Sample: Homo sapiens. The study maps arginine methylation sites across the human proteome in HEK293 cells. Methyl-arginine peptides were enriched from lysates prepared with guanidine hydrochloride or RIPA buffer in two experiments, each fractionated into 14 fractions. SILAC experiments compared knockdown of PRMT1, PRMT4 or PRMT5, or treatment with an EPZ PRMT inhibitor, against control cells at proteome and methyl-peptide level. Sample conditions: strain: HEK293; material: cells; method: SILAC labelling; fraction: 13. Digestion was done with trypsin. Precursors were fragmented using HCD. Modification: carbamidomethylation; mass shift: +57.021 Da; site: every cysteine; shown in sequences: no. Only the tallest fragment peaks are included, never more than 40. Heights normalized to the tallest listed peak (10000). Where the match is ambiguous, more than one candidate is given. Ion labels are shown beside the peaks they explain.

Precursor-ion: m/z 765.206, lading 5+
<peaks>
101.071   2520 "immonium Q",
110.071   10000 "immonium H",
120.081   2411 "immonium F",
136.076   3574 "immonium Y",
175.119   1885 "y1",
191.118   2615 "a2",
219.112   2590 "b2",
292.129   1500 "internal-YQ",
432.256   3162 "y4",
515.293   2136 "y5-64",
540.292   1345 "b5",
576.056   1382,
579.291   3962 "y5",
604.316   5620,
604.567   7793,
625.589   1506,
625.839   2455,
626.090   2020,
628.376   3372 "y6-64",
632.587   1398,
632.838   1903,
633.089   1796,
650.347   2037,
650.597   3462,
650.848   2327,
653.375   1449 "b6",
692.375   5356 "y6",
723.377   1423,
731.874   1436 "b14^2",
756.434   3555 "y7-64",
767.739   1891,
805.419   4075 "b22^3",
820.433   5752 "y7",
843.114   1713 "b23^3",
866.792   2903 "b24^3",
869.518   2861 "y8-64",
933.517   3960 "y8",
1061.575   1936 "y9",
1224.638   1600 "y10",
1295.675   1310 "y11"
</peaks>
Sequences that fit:
1. AFLHALLHSDNTAALHHLTVHNIAYQLQLM[Oxidation]SAVR, probability 90%
Mods: oxidation on M30
Calculated mass: 3820.9948 Da
Matched intensity: 68%
Bonds covered: 14 of 33
Species: Homo sapiens
Neutral mass: 3820.994 Da
Order not fixed by the main ion series: A1-F2, L3-A5, L7-A14, L15-N22, S31-V33